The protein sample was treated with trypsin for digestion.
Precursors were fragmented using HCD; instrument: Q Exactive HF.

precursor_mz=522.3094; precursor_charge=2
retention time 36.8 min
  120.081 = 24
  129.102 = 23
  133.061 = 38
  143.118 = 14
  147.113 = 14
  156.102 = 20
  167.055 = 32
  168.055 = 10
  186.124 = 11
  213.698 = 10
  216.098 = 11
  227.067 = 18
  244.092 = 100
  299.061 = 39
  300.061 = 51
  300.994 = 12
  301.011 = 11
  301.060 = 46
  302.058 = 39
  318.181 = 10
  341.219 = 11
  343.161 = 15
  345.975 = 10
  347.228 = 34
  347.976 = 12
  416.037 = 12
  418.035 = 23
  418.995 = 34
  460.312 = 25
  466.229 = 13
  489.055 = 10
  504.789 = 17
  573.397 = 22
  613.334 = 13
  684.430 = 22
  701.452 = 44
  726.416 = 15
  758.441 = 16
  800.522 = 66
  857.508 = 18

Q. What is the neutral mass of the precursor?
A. 1042.604 Da, found by subtracting 1.00728 from the m/z and multiplying the difference by 2.

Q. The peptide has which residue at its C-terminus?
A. Lysine, K.

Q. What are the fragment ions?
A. 147.113 = y1, 347.228 = y2, 460.312 = y3, 573.397 = y4, 701.452 = y5, 800.522 = y6, 244.092 = b2, 343.161 = b3, 129.102 = y1-H2O, 684.430 = y5-NH3, 227.067 = b2-NH3, 216.098 = a2, 341.219 = internal VQL

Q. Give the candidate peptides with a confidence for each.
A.
* DQVQLLK(+72.02)K, 0.90